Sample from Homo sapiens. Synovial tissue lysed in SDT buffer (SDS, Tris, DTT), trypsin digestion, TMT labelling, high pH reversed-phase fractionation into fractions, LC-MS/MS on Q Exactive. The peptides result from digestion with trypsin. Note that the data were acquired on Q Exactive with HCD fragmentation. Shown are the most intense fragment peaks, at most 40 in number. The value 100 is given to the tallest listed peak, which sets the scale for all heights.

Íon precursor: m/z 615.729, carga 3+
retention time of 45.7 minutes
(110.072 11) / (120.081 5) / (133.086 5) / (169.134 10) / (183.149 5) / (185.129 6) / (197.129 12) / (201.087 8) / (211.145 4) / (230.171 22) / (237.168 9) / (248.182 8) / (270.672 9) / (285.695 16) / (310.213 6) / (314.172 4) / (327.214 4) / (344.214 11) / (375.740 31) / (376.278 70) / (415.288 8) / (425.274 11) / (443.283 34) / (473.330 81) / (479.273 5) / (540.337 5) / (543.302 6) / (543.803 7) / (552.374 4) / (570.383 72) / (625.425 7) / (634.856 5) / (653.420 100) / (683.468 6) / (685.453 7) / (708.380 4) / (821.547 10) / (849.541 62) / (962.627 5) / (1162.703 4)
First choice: (tmt)-NVPLPVIAELPPK(tmt)
Assignment confidence: very high
Other possibilities: none found
Elemental formula: C82[13C]8H151N17[15N]2O21
Explained intensity: 85%
Residues the ladder does not order: P5-V6, A8-E9
Fragment matches: y1 376.278 | y2 473.330 | y2++ 237.168 | y3 570.383 | y3++ 285.695 | y4 683.468 | b1 344.214 | b2 443.283 | b3 540.337 | b4 653.420 | b6 849.541 | b7 962.627 | b9 1162.703 | y3-H2O 552.374 | b2-H2O 425.274 | a2 415.288 | a4 625.425 | a6 821.547 | internal VP-CO 169.134 | internal PL-CO 183.149 | internal IA 185.129 | internal VP 197.129 | internal AE 201.087 | internal PL 211.145 | internal VPL 310.213 | internal IAE 314.172 | whole tag 230.171